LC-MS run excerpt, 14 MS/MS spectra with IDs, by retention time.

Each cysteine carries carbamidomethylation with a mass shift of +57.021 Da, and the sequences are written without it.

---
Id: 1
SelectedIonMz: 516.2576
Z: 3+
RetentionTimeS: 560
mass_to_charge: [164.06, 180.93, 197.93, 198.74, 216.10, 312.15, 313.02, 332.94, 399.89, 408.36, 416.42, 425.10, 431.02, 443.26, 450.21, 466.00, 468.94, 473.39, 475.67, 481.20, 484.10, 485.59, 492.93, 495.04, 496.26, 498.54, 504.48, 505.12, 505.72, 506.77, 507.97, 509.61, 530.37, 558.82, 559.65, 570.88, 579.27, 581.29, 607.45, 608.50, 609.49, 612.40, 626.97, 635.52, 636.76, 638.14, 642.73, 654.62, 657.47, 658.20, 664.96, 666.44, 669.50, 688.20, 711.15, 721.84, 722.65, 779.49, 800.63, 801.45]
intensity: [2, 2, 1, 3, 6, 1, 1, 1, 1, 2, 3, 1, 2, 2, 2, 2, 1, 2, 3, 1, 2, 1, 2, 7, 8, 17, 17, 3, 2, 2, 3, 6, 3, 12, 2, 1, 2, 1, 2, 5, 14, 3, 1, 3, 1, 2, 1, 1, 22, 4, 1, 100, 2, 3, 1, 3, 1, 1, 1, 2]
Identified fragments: 416.42 y7++; 530.37 y9++ +EV; 558.82 y10++ +G; 609.49 y11++ +T; 666.44 y12++ +N; 216.10 b2 +SQ; 657.47 y12-H2O++
Best hit: SQNTGEVSREGVQR
Estimated confidence: probable
Also possible: none in contention
Modifications: none
Calculated mass: 1545.7495 Da
Cleavages seen: 5 of 13

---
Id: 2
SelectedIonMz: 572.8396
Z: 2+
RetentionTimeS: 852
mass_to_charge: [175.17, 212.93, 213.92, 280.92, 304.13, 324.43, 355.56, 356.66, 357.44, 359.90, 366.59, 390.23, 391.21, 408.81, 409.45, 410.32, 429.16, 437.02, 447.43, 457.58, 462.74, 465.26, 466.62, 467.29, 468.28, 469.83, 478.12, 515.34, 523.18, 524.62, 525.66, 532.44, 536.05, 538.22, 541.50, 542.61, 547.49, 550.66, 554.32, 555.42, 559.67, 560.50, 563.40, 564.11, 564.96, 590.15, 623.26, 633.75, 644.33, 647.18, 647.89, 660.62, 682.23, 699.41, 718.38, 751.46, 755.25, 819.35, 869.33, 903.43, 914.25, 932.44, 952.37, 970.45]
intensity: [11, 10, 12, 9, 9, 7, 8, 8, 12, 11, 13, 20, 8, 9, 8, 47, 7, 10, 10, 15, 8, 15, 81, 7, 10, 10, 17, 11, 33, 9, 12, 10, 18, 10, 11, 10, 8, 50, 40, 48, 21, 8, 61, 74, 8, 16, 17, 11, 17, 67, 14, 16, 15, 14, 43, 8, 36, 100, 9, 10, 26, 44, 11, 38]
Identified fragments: 175.17 y1 +R; 304.13 y2 +E; 590.15 y5 +GTK; 647.18 y6 +G; 324.43 y6++; 718.38 y7 +A; 359.90 y7++; 819.35 y8 +T; 410.32 y8++; 932.44 y9 +I; 466.62 y9++; 523.18 y10++ +L; 212.93 b2 +VL; 555.42 b6; 970.45 b10; 409.45 b4-H2O; 952.37 b10-H2O; 564.11 p-H2O++
Best hit: VLITAGGTKER
Estimated confidence: secure
Also possible: none in contention
Modifications: none
Calculated mass: 1143.6612 Da
Cleavages seen: 8 of 10

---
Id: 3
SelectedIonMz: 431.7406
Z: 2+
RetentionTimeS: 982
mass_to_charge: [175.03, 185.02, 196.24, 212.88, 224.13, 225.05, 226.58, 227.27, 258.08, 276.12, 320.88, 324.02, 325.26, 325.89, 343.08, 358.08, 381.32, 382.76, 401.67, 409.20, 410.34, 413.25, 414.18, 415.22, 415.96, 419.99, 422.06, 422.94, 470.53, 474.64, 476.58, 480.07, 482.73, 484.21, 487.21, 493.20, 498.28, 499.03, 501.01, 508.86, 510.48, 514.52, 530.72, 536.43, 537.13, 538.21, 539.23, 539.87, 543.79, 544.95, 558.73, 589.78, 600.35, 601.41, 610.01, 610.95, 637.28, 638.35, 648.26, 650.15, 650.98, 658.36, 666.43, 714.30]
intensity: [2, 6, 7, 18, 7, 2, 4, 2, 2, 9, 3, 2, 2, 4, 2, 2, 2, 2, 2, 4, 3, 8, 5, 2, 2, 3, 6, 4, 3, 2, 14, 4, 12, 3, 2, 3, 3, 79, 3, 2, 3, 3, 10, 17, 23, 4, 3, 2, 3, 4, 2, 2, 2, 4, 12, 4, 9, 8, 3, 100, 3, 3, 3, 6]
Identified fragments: 276.12 y2 +EK; 480.07 y4 +GM(+15.99); 537.13 y5 +G; 650.15 y6 +I; 212.88 b2 +LV; 422.06 b5-H2O; 185.02 a2; 538.21 y5 isotope; 650.98 y6 isotope
Best hit: LVIGGM(+15.99)EK
Estimated confidence: secure
Also possible: none in contention
Modifications: oxidation on M6
Calculated mass: 861.4630 Da
Cleavages seen: 4 of 7

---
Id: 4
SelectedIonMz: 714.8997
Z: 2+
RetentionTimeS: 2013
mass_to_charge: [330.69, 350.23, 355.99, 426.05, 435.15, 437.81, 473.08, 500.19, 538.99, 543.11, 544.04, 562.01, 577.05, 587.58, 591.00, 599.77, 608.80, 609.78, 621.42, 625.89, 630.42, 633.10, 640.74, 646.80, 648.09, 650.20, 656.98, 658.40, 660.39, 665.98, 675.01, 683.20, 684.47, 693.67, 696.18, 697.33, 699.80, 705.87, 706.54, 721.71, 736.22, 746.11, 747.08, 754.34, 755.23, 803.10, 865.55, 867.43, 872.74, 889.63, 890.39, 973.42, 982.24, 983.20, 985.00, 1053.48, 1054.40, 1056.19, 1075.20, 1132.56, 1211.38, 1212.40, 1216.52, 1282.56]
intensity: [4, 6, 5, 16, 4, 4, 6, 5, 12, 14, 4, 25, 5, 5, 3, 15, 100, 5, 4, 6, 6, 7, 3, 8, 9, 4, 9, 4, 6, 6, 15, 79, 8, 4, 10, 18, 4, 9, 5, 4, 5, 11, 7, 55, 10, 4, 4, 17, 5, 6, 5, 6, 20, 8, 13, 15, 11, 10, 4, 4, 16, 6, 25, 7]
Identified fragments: 426.05 y4; 538.99 y5 +I; 683.20 y7 +GS; 754.34 y8 +A; 867.43 y9 +I; 982.24 y10 +D; 1053.48 y11 +A; 1216.52 y12 +Y; 608.80 y12++; 562.01 b5; 675.01 b6 +I; 746.11 b7 +A; 803.10 b8 +G; 1211.38 b12; 1282.56 b13 +A; 736.22 y8-H2O; 599.77 y12-H2O++; 656.98 b6-H2O; 705.87 p-H2O++; 755.23 y8 isotope; 983.20 y10 isotope; 1054.40 y11 isotope; 1212.40 b12 isotope
Best hit: LVYADIAGSIAHAK
Estimated confidence: secure
Also possible: none in contention
Modifications: none
Calculated mass: 1427.7773 Da
Cleavages seen: 11 of 13

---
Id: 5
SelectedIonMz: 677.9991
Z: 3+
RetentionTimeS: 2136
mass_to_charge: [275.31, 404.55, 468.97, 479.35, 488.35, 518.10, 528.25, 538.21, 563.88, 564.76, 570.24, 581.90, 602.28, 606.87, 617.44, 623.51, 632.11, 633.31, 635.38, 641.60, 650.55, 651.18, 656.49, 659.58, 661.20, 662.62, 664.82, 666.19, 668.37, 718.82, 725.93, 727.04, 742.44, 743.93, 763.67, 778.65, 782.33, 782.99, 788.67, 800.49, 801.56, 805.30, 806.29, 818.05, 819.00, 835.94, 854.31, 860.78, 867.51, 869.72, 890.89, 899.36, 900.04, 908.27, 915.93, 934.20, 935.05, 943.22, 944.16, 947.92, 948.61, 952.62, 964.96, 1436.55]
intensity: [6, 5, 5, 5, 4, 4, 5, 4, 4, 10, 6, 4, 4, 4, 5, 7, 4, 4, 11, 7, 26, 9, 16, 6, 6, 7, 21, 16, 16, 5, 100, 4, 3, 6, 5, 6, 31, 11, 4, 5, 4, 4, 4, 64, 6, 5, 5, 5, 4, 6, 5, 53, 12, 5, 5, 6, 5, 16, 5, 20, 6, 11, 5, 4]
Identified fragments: 632.11 y11++; 725.93 y13++ +ST; 782.33 y14++ +L; 818.05 y15++ +A; 943.22 y17++ +SY; 651.18 b6-H2O; 899.36 b8 or y16++
Best hit: M(+15.99)SYALSTEM(+15.99)VAEAAERLK
Estimated confidence: probable
Also possible: none in contention
Modifications: oxidation on M1 and oxidation on M9
Calculated mass: 2030.9653 Da
Cleavages seen: 5 of 17

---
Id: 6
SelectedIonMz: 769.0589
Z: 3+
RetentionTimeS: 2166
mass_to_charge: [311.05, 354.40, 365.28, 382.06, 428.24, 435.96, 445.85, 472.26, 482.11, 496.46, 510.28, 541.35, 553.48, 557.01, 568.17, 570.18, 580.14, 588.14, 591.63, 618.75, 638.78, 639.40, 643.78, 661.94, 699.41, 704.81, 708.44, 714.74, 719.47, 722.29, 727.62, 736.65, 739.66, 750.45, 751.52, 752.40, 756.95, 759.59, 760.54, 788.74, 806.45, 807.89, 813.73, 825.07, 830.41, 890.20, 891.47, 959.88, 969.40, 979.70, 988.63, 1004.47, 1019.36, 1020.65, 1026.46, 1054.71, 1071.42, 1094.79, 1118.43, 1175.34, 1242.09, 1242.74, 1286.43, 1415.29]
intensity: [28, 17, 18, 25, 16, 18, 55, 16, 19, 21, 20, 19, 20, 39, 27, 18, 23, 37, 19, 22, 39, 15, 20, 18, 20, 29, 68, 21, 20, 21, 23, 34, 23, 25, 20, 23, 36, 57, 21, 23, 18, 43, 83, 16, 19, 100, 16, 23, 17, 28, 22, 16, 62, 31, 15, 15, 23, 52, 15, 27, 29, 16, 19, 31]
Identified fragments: 890.20 y8; 445.85 y8++; 1019.36 y9 +E; 510.28 y9++; 1118.43 y10 +V; 1175.34 y11 +G; 588.14 y11++; 1286.43 b12; 643.78 b12++; 1415.29 b13 +E; 708.44 b13++; 756.95 b14++ +P
Best hit: TGKLFAYEGYGVEPDVM(+15.99)TLAK
Estimated confidence: probable
Also possible: none in contention
Modifications: oxidation on M17
Calculated mass: 2304.1348 Da
Cleavages seen: 5 of 20

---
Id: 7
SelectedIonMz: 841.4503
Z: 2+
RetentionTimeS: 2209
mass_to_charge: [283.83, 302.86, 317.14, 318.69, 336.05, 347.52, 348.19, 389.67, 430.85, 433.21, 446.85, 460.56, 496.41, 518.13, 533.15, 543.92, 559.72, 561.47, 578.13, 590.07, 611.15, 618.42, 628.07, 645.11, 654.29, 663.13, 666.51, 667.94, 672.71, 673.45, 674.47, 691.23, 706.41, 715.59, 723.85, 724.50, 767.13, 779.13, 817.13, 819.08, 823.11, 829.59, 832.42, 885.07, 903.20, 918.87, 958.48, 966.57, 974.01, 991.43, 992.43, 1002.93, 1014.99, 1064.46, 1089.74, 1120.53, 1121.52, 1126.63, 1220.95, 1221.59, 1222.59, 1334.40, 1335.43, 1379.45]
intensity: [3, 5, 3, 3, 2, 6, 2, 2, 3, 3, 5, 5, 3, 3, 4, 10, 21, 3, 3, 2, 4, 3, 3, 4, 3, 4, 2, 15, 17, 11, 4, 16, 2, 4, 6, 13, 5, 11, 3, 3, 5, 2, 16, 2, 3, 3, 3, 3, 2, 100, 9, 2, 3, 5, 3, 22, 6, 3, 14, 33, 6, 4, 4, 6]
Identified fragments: 779.13 y6; 991.43 y8 +PD; 1120.53 y9 +E; 1221.59 y10 +T; 611.15 y10++; 667.94 y11++ +L; 724.50 y12++ +L; 348.19 b3 +AYL; 691.23 b6 +LTE; 903.20 b8 +PD; 1379.45 b12; 673.45 b6-H2O; 433.21 a4; 663.13 a6; 832.42 p-H2O++; 674.47 b6-H2O isotope; 992.43 y8 isotope; 1121.52 y9 isotope
Best hit: AYLLTEPDLSFEKR
Estimated confidence: secure
Also possible: none in contention
Modifications: none
Calculated mass: 1680.8723 Da
Cleavages seen: 7 of 13

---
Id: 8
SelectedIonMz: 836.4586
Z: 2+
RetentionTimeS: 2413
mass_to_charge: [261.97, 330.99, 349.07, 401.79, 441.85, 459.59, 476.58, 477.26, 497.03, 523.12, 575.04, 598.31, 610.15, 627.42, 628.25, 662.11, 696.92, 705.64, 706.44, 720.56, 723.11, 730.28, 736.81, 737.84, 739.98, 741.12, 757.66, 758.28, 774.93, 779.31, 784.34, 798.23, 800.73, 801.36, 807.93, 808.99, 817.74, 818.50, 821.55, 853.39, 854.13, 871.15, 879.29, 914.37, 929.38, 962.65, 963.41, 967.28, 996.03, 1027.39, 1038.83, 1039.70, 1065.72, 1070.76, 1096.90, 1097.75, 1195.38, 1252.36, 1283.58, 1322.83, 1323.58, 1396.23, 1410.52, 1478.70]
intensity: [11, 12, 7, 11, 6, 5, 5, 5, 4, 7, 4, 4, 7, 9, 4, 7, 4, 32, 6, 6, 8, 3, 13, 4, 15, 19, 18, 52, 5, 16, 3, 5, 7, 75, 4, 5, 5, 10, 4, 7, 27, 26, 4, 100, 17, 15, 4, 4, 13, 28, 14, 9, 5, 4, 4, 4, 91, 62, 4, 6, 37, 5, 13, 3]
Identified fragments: 575.04 y5; 801.36 y7 +PE; 914.37 y8 +L; 1027.39 y9 +I; 1195.38 y11 +PA; 598.31 y11++; 1252.36 y12 +G; 1323.58 y13 +A; 662.11 y13++; 1410.52 y14 +S; 705.64 y14++; 779.31 y15++ +F; 261.97 b2 +NF; 349.07 b3 +S; 758.28 b8; 871.15 b9 +L; 1283.58 b13; 784.34 y7-NH3; 330.99 b3-H2O; 401.79 b4-H2O; 741.12 b8-NH3; 853.39 b9-H2O; 854.13 b9-NH3; 730.28 a8
Best hit: NFSAGPAILPESVLEK
Estimated confidence: secure
Also possible: none in contention
Modifications: none
Calculated mass: 1670.8879 Da
Cleavages seen: 10 of 15

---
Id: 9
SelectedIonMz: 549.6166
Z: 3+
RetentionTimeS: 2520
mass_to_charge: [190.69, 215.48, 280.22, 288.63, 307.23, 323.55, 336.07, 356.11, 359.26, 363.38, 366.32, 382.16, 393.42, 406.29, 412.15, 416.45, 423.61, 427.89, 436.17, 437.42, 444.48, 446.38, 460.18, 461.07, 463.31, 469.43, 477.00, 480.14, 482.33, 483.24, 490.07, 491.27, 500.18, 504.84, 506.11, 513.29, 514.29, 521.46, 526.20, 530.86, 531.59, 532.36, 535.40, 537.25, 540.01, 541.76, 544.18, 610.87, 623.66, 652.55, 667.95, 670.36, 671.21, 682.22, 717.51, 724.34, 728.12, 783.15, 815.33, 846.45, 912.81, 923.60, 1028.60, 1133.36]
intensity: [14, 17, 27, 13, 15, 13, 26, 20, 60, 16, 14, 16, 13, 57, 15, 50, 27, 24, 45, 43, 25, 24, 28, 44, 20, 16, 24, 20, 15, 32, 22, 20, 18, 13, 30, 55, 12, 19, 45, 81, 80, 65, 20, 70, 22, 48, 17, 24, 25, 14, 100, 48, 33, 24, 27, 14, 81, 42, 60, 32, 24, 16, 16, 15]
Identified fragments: 717.51 y6; 359.26 y6++; 846.45 y7 +E; 423.61 y7++; 480.14 y8++ +L; 537.25 y9++ +L; 667.95 y11++ +DF; 724.34 y12++ +I; 670.36 b6-H2O
Best hit: QAIDFLLENSGFHR
Estimated confidence: secure
Also possible: none in contention
Modifications: none
Calculated mass: 1645.8213 Da
Cleavages seen: 6 of 13

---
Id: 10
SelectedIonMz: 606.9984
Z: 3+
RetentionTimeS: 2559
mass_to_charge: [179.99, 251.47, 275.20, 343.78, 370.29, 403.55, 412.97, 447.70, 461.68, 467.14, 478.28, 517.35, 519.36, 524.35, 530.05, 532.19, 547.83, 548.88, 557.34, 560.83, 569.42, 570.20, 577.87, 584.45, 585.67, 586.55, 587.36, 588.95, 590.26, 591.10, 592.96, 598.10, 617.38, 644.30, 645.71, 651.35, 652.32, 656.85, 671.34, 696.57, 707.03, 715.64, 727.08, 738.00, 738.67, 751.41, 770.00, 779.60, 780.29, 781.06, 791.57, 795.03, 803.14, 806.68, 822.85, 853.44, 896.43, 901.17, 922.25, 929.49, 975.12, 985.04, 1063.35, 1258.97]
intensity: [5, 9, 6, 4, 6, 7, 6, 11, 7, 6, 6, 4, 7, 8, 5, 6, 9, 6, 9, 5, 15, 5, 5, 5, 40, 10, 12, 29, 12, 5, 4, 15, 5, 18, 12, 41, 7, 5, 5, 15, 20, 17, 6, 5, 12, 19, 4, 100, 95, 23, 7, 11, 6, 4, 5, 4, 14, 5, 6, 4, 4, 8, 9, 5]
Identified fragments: 275.20 y2 +KK; 806.68 y7; 651.35 y12++; 751.41 y14++ +AE; 779.60 y15++ +G; 853.44 y16++ +M(+15.99); 569.42 y16+++; 715.64 b14++; 547.83 b11-H2O++; 587.36 a6; 644.30 a7
Best hit: LM(+15.99)GAEPGDLLVFVADKK
Estimated confidence: secure
Also possible: none in contention
Modifications: oxidation on M2
Calculated mass: 1817.9597 Da
Cleavages seen: 7 of 16

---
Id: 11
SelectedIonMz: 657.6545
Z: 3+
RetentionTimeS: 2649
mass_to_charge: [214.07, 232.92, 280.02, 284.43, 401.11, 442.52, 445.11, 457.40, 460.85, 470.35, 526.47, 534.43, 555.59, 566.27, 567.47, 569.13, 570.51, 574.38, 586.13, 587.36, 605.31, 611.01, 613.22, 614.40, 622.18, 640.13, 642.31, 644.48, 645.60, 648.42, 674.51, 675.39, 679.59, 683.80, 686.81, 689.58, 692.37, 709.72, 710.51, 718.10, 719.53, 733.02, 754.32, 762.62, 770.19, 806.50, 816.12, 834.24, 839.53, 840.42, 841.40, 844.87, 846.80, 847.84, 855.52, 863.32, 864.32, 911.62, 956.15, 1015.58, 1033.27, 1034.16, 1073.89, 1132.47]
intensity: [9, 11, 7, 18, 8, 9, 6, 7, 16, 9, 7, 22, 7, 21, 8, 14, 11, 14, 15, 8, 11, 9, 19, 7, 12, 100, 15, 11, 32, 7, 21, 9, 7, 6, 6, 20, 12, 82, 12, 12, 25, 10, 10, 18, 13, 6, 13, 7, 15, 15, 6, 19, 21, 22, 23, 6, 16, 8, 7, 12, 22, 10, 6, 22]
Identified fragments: 605.31 y5; 692.37 y6 +S; 839.53 y7 +F; 674.51 b6; 1132.47 b10; 640.13 b11++ +F; 683.80 b12++ +S; 719.53 b13++ +A; 1015.58 b9-H2O; 534.43 y4 or y9++; 675.39 b6 isotope
Best hit: FIANMPTEEVFSAPDFR
Estimated confidence: probable
Also possible: none in contention
Modifications: none
Calculated mass: 1969.9244 Da
Cleavages seen: 5 of 16

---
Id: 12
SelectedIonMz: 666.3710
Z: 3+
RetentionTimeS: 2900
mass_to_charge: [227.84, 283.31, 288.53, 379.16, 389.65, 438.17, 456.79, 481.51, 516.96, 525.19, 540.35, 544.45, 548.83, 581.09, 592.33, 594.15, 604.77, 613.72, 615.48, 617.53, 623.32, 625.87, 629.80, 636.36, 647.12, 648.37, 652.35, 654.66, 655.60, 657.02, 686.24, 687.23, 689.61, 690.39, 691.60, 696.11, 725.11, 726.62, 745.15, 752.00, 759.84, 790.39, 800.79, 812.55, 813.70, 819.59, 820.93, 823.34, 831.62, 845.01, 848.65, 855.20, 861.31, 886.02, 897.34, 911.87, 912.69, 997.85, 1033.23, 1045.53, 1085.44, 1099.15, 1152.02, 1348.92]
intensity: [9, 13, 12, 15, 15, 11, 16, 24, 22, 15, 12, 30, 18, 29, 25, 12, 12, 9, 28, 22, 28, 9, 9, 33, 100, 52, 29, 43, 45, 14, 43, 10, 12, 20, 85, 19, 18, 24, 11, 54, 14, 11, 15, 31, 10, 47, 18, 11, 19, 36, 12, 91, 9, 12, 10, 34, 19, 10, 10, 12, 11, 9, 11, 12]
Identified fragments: 288.53 y2 +LR; 544.45 y5 +NAA; 615.48 y6 +A; 686.24 y7 +A; 848.65 y17++; 812.55 b8; 855.20 b18++; 911.87 b19++ +L; 540.35 b11-H2O++; 687.23 y7 isotope; 813.70 b8 isotope
Best hit: MAVAPITQDAVTLAANAALR
Estimated confidence: probable
Also possible: none in contention
Modifications: none
Calculated mass: 1996.0775 Da
Cleavages seen: 7 of 19

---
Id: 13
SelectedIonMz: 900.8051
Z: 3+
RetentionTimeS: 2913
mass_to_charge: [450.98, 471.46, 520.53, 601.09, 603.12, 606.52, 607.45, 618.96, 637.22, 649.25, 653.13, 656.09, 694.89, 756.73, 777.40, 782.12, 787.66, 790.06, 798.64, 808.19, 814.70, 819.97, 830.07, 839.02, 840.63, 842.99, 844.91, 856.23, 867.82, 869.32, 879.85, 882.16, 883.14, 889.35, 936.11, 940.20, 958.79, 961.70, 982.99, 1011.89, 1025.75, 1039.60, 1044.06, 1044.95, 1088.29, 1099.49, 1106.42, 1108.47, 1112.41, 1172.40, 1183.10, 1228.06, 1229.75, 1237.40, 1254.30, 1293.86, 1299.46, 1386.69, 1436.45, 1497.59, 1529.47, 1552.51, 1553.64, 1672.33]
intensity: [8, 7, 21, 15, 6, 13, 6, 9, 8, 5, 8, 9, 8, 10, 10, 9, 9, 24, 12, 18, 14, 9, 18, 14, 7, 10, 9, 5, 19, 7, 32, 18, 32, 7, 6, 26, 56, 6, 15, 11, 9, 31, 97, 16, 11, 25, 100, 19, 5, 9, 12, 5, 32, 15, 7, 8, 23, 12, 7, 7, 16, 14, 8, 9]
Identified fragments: 844.91 y15++; 958.79 y17++ +DN; 1044.06 y19++ +GL; 782.12 y21+++ +QE; 1229.75 y22++ +N; 1228.06 b22++; 790.06 b14-H2O++; 1039.60 b19-H2O++; 1108.47 b10-H2O or y20++
Best hit: IENQEGLDNIDEILKVSQGLM(+15.99)VAR
Estimated confidence: probable
Also possible: none in contention
Modifications: oxidation on M21
Calculated mass: 2699.3800 Da
Cleavages seen: 6 of 23

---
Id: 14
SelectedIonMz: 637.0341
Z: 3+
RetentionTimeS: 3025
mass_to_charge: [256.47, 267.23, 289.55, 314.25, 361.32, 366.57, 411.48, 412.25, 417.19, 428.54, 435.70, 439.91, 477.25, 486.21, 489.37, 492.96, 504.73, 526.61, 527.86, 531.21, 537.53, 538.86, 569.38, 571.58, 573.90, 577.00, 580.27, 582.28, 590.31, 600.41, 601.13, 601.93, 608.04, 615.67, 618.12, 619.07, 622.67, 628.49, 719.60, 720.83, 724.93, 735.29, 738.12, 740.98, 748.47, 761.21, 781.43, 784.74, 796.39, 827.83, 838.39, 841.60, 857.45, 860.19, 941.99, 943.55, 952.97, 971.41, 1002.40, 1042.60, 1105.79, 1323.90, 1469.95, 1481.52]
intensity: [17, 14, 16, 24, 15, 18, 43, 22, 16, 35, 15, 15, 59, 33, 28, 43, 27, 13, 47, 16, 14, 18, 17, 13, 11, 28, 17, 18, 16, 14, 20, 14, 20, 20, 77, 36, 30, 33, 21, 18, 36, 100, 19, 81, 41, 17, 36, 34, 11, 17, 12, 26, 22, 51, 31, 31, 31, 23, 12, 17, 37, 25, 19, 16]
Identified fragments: 428.54 y4; 860.19 y8; 531.21 y10++ +EA; 1469.95 y14; 735.29 y14++; 784.74 y15++ +V; 841.60 y16++ +L; 537.53 b5; 314.25 y3-NH3; 590.31 b6-H2O
Best hit: NILVPALQEAGFEVPALK
Estimated confidence: probable
Also possible: none in contention
Modifications: none
Calculated mass: 1908.0720 Da
Cleavages seen: 7 of 17

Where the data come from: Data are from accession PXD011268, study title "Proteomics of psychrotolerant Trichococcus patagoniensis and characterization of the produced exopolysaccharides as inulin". The sample material stems from Trichococcus patagoniensis. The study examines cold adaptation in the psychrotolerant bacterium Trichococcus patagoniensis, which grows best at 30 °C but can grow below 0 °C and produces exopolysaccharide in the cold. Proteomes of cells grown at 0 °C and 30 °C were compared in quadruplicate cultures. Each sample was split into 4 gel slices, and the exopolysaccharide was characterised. enzyme=trypsin. Precursors were fragmented using CID; instrument: LTQ Orbitrap. Fragments were measured at unit resolution, so match them within 0.5 m/z.